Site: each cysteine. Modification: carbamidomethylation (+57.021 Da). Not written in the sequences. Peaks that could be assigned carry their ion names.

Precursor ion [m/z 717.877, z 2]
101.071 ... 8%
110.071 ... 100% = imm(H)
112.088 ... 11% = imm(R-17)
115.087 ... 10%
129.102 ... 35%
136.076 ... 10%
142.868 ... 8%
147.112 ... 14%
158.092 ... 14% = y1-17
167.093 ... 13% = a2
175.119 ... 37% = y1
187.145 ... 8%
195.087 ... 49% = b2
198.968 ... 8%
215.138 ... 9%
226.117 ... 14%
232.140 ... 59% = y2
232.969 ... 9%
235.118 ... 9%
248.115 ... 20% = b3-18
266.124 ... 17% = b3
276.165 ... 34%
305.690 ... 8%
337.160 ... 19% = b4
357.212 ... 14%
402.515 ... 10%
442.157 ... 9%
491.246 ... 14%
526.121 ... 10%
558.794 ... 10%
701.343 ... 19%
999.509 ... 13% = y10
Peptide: HGAAVNAVALSPDGR
Estimated probability: 0.90
Modified residues: none
Elemental formula: C60H99N21O20
Calculated mass: 1433.7375 Da
Matched intensity: 57%
Cleavages seen: 6 of 14
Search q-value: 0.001
From protein: Uncharacterized protein (CHLRE_08g382620v5, A0A2K3DI66)
Position in protein: 205-219
Measured neutral mass: 1433.739 Da
Order taken from the database: H1-G2, N6-D13

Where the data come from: Source species: Chlamydomonas reinhardtii. Isolated cilia lysed in Tris/SDS buffer with sonication, 60 µg protein digested with trypsin and desalted; nano-LC on a 50 cm C18 column, Q Exactive HF, in-source collision-induced dissociation MS/MS for N-glycopeptide identification. Recorded for this sample: strain: M32; genotype: wild type; material: isolated cilia. Cleavage enzyme: trypsin. Precursors were fragmented using HCD; instrument: Q Exactive HF.